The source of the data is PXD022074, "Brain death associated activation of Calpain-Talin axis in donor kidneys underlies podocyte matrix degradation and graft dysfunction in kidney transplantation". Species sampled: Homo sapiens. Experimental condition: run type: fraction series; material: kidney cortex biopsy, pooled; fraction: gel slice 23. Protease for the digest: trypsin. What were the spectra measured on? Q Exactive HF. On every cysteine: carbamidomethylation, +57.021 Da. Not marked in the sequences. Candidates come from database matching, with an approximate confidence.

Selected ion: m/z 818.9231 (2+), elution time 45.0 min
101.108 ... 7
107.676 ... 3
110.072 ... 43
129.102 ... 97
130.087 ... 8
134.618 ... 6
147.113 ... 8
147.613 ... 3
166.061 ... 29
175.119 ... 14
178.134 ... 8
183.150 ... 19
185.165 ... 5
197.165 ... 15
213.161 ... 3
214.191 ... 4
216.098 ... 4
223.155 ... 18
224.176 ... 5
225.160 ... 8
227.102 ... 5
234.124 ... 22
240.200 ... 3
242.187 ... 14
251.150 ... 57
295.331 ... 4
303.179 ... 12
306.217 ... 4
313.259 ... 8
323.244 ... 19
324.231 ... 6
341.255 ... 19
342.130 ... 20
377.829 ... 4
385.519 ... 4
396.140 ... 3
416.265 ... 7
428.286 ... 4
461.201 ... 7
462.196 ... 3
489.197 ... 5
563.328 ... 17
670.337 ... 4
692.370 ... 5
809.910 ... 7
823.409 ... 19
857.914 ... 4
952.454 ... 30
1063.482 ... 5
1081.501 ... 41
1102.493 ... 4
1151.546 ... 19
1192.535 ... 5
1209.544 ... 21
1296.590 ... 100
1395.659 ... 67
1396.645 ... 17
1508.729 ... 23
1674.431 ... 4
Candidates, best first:
1) KLVSQEEMEFIQR, 99%
Formula: C71H117N19O23S | Calculated monoisotopic mass: 1635.8290 Da | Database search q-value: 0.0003 | Protein match: Alpha-ketoglutarate dehydrogenase component 4 (KGD4, P82909) | Residues: 87-99 | Species: Homo sapiens | Observed mass: 1635.832 Da | Order not fixed by the main ion series: none
Labelled peaks: a1 101.108, y1 175.119, internal LV-CO 185.165, internal LV 213.161, a2 214.191, internal SQ 216.098, b2-H2O 224.176, b2-NH3 225.160, b2 242.187, y2 303.179, a3 313.259, b3-H2O 323.244, b3-NH3 324.231, b3 341.255, y3 416.265, b4 428.286, y4 563.328, y5 692.370, precursor-H2O++ 809.910, y6 823.409, y7 952.454, y8-H2O 1063.482, y8 1081.501, y9-NH3 1192.535, y9 1209.544, y10 1296.590, y11 1395.659, y12 1508.729